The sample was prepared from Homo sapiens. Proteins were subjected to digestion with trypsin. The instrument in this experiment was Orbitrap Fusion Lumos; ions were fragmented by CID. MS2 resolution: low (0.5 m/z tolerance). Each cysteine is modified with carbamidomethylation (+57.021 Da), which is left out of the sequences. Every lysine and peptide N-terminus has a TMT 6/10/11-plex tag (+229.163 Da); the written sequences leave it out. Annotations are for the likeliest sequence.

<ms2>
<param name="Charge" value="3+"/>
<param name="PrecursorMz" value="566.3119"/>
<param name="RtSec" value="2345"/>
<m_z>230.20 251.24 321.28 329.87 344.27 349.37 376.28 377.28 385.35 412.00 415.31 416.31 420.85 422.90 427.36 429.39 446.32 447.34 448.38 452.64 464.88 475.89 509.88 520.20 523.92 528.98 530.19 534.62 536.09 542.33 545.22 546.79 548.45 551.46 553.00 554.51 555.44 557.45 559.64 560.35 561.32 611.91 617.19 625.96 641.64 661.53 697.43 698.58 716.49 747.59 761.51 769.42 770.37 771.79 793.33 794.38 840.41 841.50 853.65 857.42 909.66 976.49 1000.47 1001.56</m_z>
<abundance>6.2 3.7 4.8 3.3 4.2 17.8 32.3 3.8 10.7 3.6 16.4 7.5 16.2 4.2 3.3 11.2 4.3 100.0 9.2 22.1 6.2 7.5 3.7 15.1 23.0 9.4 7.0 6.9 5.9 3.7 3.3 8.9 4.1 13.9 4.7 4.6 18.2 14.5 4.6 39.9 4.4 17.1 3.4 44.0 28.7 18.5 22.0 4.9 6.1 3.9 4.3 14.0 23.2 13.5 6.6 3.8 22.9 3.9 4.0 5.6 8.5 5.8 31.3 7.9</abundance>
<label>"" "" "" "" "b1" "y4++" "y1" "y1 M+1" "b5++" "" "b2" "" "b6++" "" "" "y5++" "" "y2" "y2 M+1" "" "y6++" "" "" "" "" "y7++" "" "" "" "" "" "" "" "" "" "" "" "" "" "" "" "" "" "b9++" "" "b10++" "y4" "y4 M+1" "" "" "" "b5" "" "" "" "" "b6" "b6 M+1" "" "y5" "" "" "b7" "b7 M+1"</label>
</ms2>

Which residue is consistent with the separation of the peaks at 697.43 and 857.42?
gap=159.99; residue=cysteine (C) with carbamidomethylation; residue mass=160.03

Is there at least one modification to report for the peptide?
No reportable modification.

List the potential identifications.
NAPEQACHLAK
Chance of being right: 0.99

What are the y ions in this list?
y1, y2, y4, y5, y6 and y7.

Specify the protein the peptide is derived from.
14-3-3 protein gamma (YWHAG, P61981), residues 188 to 198.

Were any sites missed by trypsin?
No missed cleavages.